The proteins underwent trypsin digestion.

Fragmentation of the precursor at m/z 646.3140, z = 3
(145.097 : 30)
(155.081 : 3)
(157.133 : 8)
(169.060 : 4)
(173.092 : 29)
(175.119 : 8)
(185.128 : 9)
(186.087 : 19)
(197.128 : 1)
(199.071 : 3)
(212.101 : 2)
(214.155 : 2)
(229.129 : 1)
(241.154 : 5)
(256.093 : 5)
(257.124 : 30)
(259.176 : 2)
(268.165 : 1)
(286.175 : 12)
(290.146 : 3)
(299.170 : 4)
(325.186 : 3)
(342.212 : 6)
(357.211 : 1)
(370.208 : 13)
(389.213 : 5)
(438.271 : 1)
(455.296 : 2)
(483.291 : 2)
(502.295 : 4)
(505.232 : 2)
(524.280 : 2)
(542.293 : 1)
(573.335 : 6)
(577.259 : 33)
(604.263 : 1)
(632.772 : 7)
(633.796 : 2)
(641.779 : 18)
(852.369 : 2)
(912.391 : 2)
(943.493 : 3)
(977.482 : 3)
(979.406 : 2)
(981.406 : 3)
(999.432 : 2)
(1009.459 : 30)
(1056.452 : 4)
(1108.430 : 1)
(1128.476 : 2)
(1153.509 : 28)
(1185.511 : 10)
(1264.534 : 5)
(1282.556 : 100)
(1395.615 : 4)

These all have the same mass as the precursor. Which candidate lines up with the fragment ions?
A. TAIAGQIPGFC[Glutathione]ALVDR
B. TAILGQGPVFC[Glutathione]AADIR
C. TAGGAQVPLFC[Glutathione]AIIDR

Option: A; peptide: TAIAGQIPGFC[Glutathione]ALVDR.

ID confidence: very likely
Fragment annotation: 145.097 [a2], 155.081 [b2-H2O], 157.133 [int AI-CO], 173.092 [b2], 175.119 [y1], 185.128 [int AI], 186.087 [int GQ], 257.124 [int AGQ], 268.165 [b3-H2O], 286.175 [b3], 290.146 [y2], 299.170 [int GQI], 357.211 [b4], 370.208 [int IAGQ], 389.213 [y3], 502.295 [y4], 524.280 [b6-H2O], 542.293 [b6], 573.335 [y5], 632.772 [y9-H2O(2+)], 641.779 [y9(2+)], 981.406 [y6], 1128.476 [y7], 1185.511 [y8], 1264.534 [y9-H2O], 1282.556 [y9]